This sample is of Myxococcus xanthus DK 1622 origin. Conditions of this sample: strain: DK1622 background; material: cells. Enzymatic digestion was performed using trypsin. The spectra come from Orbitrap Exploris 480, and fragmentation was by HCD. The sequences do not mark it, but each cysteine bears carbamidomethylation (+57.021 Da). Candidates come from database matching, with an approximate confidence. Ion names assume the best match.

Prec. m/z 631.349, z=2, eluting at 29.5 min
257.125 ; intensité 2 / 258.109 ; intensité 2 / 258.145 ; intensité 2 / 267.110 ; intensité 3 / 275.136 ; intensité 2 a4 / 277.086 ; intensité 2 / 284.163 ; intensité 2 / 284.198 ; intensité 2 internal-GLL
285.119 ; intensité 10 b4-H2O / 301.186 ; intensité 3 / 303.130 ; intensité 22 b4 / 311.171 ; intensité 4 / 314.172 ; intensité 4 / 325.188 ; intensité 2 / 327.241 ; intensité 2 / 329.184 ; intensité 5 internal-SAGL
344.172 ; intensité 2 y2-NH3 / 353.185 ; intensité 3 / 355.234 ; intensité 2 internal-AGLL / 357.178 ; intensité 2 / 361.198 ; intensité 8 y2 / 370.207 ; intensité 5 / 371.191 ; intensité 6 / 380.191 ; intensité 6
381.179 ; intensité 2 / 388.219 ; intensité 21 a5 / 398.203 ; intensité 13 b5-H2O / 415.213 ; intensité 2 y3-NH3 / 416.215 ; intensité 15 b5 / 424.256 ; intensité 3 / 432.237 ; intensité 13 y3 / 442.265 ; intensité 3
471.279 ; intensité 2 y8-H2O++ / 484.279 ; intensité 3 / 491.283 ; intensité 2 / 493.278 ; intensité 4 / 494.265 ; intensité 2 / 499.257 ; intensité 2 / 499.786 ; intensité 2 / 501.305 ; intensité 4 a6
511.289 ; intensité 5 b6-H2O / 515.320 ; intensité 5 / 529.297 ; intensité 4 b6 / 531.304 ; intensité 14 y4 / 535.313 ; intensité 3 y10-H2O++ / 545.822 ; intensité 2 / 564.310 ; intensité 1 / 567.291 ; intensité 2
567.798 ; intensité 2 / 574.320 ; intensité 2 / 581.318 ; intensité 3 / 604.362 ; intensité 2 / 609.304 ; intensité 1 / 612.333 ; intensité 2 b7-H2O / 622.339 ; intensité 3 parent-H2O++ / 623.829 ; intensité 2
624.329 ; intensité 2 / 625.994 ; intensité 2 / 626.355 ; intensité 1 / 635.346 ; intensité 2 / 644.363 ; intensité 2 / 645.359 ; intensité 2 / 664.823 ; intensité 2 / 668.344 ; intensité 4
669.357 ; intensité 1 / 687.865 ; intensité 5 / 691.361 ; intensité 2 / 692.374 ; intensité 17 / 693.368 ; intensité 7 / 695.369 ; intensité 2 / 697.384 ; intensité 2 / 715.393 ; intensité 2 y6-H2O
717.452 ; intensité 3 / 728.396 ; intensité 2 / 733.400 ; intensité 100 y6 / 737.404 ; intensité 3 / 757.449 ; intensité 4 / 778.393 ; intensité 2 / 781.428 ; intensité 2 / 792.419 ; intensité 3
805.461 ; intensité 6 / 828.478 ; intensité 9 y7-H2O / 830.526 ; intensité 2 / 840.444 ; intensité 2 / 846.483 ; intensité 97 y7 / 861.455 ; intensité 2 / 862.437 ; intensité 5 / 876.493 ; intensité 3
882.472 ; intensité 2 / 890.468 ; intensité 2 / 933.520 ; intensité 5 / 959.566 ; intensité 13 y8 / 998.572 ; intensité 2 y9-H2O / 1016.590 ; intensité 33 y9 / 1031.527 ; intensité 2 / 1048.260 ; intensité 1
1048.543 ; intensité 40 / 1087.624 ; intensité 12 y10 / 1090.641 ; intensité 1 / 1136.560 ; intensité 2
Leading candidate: SSAGLLTTVAWR (firm, 99%)
Modifications: none | Intensity explained: 64% | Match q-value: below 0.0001 | Protein: Glycerol kinase (glpK, Q1CXI5) | Position in protein: 283-294 | Precursor neutral mass: 1260.683 Da | Order not shown by the fragments: W11-R12
Likely co-fragmented peptide: VIDGAIGAEFLR, charge 2, m/z 630.85; its peaks: b7 626.355, y6 692.374, b8 697.384, y7 805.461, y8 876.493, y9 933.520, y10 1048.543